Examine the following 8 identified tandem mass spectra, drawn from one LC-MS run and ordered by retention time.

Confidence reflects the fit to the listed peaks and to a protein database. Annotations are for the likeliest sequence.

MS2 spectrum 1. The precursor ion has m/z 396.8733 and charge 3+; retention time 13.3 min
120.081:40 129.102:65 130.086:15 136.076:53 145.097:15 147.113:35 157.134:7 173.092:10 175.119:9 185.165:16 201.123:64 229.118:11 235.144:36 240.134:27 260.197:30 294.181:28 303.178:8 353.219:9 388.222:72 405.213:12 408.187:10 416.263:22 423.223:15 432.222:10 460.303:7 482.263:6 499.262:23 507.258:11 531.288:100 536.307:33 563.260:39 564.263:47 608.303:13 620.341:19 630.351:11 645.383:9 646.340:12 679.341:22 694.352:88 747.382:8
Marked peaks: y1 at 147.113 | y5 at 499.262 | y6 at 646.340 | y7 at 747.382 | y1-H2O at 129.102 | y1-NH3 at 130.086 | a2 at 185.165 | F immonium at 120.081
Match: VIDNTFSAGHK - strong
PTMs: none; Elemental formula: C52H81N15O17; Order not fixed by the main ion series: V1-N4, S7-H10

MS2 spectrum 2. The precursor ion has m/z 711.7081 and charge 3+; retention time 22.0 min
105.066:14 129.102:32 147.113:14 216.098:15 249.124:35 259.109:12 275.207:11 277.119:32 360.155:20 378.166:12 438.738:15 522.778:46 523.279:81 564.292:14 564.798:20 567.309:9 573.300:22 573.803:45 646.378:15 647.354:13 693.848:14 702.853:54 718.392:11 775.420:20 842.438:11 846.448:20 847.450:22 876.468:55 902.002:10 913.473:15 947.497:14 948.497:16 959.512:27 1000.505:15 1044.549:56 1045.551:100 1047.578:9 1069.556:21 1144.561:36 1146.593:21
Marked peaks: y1 at 147.113 | y2 at 275.207 | y5 at 646.378 | y6 at 775.420 | y7 at 876.468 | y7 2+ at 438.738 | y10 2+ at 567.309 | y16 2+ at 902.002 | y17 2+ at 959.512 | b2 at 216.098 | b7 at 842.438 | b8 at 913.473 | b9 at 1000.505 | b11 at 1144.561 | y1-H2O at 129.102
Match: SQDIRIEASSGLTEEEIKK - very strong
PTMs: none; Elemental formula: C89H153N25O35; Order not fixed by the main ion series: S1-Q2, I4-E7, S10-G11, E15-I17
Apparently also in the isolation window: EFTPTGAAWDKAK, 2+, precursor 711.36. Ions: b2 at 277.119 | b3 at 378.166 | y5 at 647.354 | y6 at 718.392 | y8 at 846.448 | y9 at 947.497 | y10 at 1044.549

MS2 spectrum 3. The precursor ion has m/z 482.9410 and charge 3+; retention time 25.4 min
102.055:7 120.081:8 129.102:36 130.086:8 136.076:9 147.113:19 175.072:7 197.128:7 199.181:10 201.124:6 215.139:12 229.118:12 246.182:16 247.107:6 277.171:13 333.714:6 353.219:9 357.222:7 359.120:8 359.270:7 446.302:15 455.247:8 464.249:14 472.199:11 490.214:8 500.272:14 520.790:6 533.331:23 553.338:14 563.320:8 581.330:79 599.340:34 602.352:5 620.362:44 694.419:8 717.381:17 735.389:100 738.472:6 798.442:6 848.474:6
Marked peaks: y1 at 147.113 | y2 at 246.182 | y3 at 359.270 | y4 at 446.302 | y5 at 533.331 | y6 at 620.362 | y7 at 735.389 | y8 at 848.474 | b4 at 500.272 | b5 at 599.340 | y1-H2O at 129.102 | y1-NH3 at 130.086 | y6-H2O at 602.352 | y7-H2O at 717.381 | b3-H2O at 353.219 | b5-H2O at 581.330 | b6-H2O at 694.419 | a1 at 102.055 | a2 at 215.139 | internal SS at 175.072 | internal SL at 201.124 | internal EV at 229.118
Match: ELKEVIDSSSLVK - very strong
PTMs: none; Elemental formula: C63H111N15O23; Order not fixed by the main ion series: E1-E4

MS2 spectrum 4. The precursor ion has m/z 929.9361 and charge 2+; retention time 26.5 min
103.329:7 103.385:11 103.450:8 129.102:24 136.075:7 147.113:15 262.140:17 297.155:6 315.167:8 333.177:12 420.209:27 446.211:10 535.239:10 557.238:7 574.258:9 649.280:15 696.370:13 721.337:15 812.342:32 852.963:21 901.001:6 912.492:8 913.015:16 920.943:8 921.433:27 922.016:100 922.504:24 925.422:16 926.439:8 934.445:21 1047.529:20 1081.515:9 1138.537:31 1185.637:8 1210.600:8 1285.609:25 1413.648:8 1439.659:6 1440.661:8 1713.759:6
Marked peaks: y1 at 147.113 | y2 at 262.140 | y3 at 333.177 | y4 at 420.209 | y5 at 535.239 | y6 at 649.280 | y7 at 812.342 | y8 at 925.422 | y10 at 1081.515 | y11 at 1138.537 | y12 at 1285.609 | y13 at 1413.648 | b3 at 315.167 | b4 at 446.211 | b5 at 574.258 | b6 at 721.337 | b9 at 934.445 | b10 at 1047.529 | b11 at 1210.600 | b13 at 1439.659 | y1-H2O at 129.102 | y16-NH3 at 1713.759 | b3-H2O at 297.155 | b5-NH3 at 557.238 | precursor-H2O 2+ at 920.943 | precursor-NH3 2+ at 921.433 | Y immonium at 136.075 | b13 isotope at 1440.661
Match: KGEMQFGGVIYNDSADK - very strong
PTMs: none; Elemental formula: C80H123N21O28S; Order not fixed by the main ion series: K1-E3, G8-V9

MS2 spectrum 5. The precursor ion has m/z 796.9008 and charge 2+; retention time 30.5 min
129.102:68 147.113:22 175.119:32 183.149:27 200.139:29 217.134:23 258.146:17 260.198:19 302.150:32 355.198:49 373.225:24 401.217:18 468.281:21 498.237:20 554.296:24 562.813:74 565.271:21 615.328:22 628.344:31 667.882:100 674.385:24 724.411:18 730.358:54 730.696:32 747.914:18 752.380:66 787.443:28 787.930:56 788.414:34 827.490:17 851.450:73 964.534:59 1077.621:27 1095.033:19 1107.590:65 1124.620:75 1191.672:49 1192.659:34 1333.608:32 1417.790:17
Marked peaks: y1 at 147.113 | y2 at 260.198 | y9 at 1107.590 | y9 2+ at 554.296 | b11 at 1333.608 | y1-H2O at 129.102 | a2 at 200.139
Match: NIEEFLDRNSDLK - strong
PTMs: none; Elemental formula: C68H109N19O25; Order not fixed by the main ion series: N1-E4, F5-D11

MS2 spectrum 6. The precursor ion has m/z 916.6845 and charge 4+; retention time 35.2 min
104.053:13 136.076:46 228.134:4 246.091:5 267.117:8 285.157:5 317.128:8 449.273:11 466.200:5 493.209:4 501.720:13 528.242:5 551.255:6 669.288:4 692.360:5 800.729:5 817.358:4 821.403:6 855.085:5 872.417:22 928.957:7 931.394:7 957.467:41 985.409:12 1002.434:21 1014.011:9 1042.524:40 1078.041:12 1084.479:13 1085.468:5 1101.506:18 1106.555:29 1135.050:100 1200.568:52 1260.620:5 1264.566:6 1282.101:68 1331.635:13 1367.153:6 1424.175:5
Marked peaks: y4 at 449.273 | y6 at 692.360 | y7 at 821.403 | y10 at 1260.620 | y14 2+ at 872.417 | y15 2+ at 928.957 | y16 2+ at 957.467 | y17 2+ at 1014.011 | y18 2+ at 1042.524 | y19 2+ at 1078.041 | y20 2+ at 1106.555 | y21 2+ at 1135.050 | y22 2+ at 1200.568 | y22 3+ at 800.729 | y23 2+ at 1282.101 | y23 3+ at 855.085 | y24 2+ at 1331.635 | y25 2+ at 1367.153 | y26 2+ at 1424.175 | b5 at 528.242 | b8 at 817.358 | b9 at 931.394 | b10 at 1002.434 | b11 at 1101.506 | b12 at 1264.566 | b7-NH3 at 669.288 | b10-NH3 at 985.409 | b11-NH3 at 1084.479 | internal LN at 228.134 | internal MN at 246.091 | internal NAV at 285.157 | internal AMN at 317.128 | M immonium at 104.053 | Y immonium at 136.076
Match: ADLNNSAMNAVYMGGAGLGLPDRDYYLEQDSKSK - very strong
PTMs: none; Elemental formula: C156H243N43O55S2; Order not fixed by the main ion series: A1-N5, S6-M8, P21-D24, Y25-L27, Q29-D30, S31-K34

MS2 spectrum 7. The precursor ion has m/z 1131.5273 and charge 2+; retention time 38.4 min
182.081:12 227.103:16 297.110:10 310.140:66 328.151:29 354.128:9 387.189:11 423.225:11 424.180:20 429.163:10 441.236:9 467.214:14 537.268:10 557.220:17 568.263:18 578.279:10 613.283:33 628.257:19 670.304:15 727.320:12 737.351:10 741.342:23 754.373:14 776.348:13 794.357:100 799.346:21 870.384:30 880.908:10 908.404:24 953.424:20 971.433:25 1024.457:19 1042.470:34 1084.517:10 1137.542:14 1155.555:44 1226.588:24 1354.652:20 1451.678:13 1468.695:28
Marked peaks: y1 at 182.081 | y2 at 297.110 | y3 at 354.128 | y4 at 467.214 | y5 at 568.263 | y7 at 794.357 | y8 at 908.404 | b6 at 628.257 | b7 at 741.342 | b8 at 870.384 | b9 at 971.433 | b10 at 1042.470 | b11 at 1155.555 | b12 at 1226.588 | b13 at 1354.652 | b14 at 1468.695 | y7-H2O at 776.348 | b9-H2O at 953.424 | b10-H2O at 1024.457 | b11-H2O at 1137.542 | b14-NH3 at 1451.678 | internal PE at 227.103 | internal PET-H2O at 310.140 | internal PET at 328.151 | internal TLGD at 387.189 | internal PSDE at 429.163 | internal PETL at 441.236 | internal PSDEQ at 557.220 | internal PETLGD at 613.283 | internal PSDEQL at 670.304
Match: APSDEQLETALAQNPETLGDY - very strong
PTMs: none; Elemental formula: C96H148N24O39; Order not fixed by the main ion series: A1-Q6, P15-E16

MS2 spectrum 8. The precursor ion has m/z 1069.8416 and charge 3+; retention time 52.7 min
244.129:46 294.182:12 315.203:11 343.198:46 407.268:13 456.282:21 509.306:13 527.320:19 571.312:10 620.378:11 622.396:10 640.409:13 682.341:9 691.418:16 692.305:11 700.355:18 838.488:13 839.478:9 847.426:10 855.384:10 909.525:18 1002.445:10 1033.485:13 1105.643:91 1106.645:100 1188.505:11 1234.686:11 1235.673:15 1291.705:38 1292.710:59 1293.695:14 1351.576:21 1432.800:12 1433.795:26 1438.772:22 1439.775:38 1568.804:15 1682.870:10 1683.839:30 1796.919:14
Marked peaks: y6 at 692.305 | y7 at 855.384 | y8 at 1002.445 | y10 at 1188.505 | y11 at 1351.576 | b6 at 527.320 | b7 at 640.409 | b6-H2O at 509.306 | b7-H2O at 622.396
Match: ALTAGLLPMAVTSC[+71.0371]TQQVYDAFYDDDISK - strong

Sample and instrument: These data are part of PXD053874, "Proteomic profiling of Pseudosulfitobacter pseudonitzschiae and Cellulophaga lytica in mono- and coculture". Organisms in this study: Cellulophaga lytica and Pseudosulfitobacter pseudonitzschiae. Sample details: material: cells from agar colonies; medium: RMAR agar (1.2% agar). Enzyme used for proteolysis: trypsin. Data were collected with HCD fragmentation on Orbitrap Exploris 480.